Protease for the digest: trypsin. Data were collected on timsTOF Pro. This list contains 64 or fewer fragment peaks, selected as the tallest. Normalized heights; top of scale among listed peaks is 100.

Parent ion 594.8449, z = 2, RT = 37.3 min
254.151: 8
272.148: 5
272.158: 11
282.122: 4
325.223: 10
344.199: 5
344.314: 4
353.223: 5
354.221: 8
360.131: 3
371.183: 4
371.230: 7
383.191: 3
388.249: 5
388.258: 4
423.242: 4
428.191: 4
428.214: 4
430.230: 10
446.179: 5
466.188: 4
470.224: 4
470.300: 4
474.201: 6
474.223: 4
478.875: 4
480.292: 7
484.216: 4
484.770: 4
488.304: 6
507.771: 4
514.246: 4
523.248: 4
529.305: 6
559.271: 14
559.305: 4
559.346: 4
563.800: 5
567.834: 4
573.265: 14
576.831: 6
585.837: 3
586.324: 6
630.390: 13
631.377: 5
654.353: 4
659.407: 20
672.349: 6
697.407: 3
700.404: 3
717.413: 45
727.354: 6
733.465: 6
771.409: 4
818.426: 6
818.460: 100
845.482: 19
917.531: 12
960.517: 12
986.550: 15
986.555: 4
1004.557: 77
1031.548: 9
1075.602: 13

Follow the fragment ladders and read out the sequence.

The neutral mass calculated from the precursor m/z 594.8449 and charge 2+ is 1187.675 Da.

With water plus a proton (19.018) as the starting point, the y ladder from the C-terminus reads:
y? 488.304: +469.286 = an open gap
y? 559.346: +71.042 = A
y? 630.390: +71.044 = A
y? 717.413: +87.023 = S
y? 818.460: +101.047 = T
y? 917.531: +99.071 = V
y? 1004.557: +87.026 = S
y? 1075.602: +71.045 = A
From the last y ion to the intact peptide (MH+): 113.08 = L/I

Start at 1.007 (a proton) and follow the b series from the N-terminus:
b? 272.158: +271.151 = an open gap
b? 371.230: +99.072 = V
b? 559.305: +188.075 = a gap, perhaps G + M, or S + T

Partial sequence: LASVTSAA[469.286 Da]. Mass does not tell L from I, so L stands for either.

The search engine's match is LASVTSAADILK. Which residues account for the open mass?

469.286 Da is DILK, whose residues add up to 469.290.
Whole peptide: calculated 1187.676 Da, measured 1187.675.

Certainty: 99%
What each peak is: 254.151 -> b3-H2O, 272.158 -> b3, 353.223 -> b4-H2O, 371.230 -> b4, 470.300 -> y4-H2O, 488.304 -> y4, 529.305 -> y11-H2O^2, 559.305 -> b6, 559.346 -> y5, 585.837 -> prec-H2O^2, 586.324 -> prec-NH3^2, 630.390 -> y6, 717.413 -> y7, 818.460 -> y8, 917.531 -> y9, 986.550 -> y10-H2O, 1004.557 -> y10, 1075.602 -> y11